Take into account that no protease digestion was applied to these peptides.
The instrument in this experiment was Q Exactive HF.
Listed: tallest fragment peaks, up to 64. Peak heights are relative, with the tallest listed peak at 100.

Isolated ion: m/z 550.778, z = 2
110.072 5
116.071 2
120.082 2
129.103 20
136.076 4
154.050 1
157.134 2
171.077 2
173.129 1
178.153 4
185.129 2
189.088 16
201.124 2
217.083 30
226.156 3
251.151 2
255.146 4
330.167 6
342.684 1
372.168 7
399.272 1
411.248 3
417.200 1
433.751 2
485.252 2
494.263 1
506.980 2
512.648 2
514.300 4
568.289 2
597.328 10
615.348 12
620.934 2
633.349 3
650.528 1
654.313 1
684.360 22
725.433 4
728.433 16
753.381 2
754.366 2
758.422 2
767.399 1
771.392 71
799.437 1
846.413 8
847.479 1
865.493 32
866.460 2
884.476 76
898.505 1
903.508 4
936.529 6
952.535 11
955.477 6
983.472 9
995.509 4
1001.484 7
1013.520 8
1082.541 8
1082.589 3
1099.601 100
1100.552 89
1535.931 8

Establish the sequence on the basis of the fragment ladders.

The precursor at m/z 550.778 with charge 2+ has a neutral mass of 1099.541 Da.

y ladder from the C-terminus, baseline water + proton = 19.018:
y2 255.146: +236.128 = a gap that fits H + V (order open)
y3 411.248: +156.102 = R
y4 597.328: +186.080 = W
y5 684.360: +87.032 = S
y6 771.392: +87.032 = S
y7 884.476: +113.084 = L/I
y8 1013.520: +129.044 = E
Taking the last y ion from MH+ leaves 87.03 = S

b series, reading in from the N-terminus, initial value a proton (1.007):
b2 217.083: +216.076 = a gap that fits C + L/I, or D + T, or E + S (order open)
b3 330.167: +113.084 = L/I
b4 417.200: +87.033 = S
b(n) 846.413: +429.213 = a gap that this step does not resolve
b(n) 983.472: +137.059 = H
From the last b ion to the whole peptide (MH+, less water): 99.07 = V

The matched sequence, SELSSWRHV, has a theoretical mass of 1099.541 Da. These steps cannot tell L from I.

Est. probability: 99%
Fragment annotation:
110.072: Imm-H
173.129: internal LS-CO
189.088: a2
201.124: internal LS
217.083: b2
255.146: y2
330.167: b3
342.684: y5 2+
411.248: y3
417.200: b4
597.328: y4
684.360: y5
753.381: y6-H2O
754.366: y6-NH3
771.392: y6
846.413: b7
866.460: y7-H2O
884.476: y7
955.477: a8
983.472: b8
995.509: y8-H2O
1013.520: y8
1100.552: precursor